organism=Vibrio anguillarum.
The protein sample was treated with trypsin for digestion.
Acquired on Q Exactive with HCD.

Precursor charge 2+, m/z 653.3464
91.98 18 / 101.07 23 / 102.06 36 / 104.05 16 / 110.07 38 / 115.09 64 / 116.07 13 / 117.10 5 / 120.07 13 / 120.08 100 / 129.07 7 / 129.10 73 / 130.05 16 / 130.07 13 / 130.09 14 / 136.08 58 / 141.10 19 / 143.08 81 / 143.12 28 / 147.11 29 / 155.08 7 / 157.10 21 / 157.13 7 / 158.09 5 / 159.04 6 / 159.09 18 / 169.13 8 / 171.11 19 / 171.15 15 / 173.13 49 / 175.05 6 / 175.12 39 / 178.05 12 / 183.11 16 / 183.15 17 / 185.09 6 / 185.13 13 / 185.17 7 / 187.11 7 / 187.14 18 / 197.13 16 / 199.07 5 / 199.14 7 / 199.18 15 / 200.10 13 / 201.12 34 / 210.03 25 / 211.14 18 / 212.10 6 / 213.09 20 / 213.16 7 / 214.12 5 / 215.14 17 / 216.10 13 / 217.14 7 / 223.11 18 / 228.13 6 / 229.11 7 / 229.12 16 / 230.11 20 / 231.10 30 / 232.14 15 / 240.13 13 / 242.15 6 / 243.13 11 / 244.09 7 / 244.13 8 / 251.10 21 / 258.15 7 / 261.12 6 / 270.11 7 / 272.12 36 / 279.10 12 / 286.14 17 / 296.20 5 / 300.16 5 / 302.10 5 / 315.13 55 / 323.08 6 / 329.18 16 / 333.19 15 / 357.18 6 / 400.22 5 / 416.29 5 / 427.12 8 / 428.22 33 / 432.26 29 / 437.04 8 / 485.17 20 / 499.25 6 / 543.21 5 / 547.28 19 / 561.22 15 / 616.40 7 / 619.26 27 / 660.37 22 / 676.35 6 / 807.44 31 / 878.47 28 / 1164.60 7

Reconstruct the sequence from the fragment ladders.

The precursor appears at m/z 653.3464 with charge 2+; its neutral mass is 1304.678 Da.

Starting from water plus a proton (19.018), the y series reads from the C-terminus:
y1 175.12: +156.10 = R
y2 232.14: +57.02 = G
y3 333.19: +101.05 = T
y4 432.26: +99.07 = V
y5 547.28: +115.02 = D
y6 660.37: +113.09 = L/I
y7 807.44: +147.07 = F
y8 878.47: +71.03 = A
From the end of the y ladder to the whole peptide (MH+): 427.22 = residues left unassigned

b fragments, read from the N-terminus, starting with one proton (1.007):
b ion 143.08: +142.07 = tentatively A + A
b ion 200.10: +57.02 = G
b ion 315.13: +115.03 = D
b ion 428.22: +113.09 = L/I
b ion 499.25: +71.03 = A

Putting the steps together: <142.07>GDLAFLDVTGR. This is not a full sequence. L = Leu or Ile.

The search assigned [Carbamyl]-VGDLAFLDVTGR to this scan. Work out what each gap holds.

[Carbamyl]-V weighs 142.074, for the gap of 142.07.
Its calculated mass is 1304.672 Da, and the precursor gives 1304.678.

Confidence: good, 85%
Explained peaks: 175.12 (y1), 232.14 (y2), 333.19 (y3), 432.26 (y4), 547.28 (y5), 660.37 (y6), 807.44 (y7), 878.47 (y8), 143.08 (b1), 200.10 (b2), 315.13 (b3), 428.22 (b4), 499.25 (b5), 158.09 (y1-17), 115.09 (a1), 400.22 (a4), 240.13 (VTG-18 internal), 258.15 (VTG internal), 286.14 (GDL internal), 300.16 (DLA internal), 357.18 (GDLA internal), 120.08 (F immonium)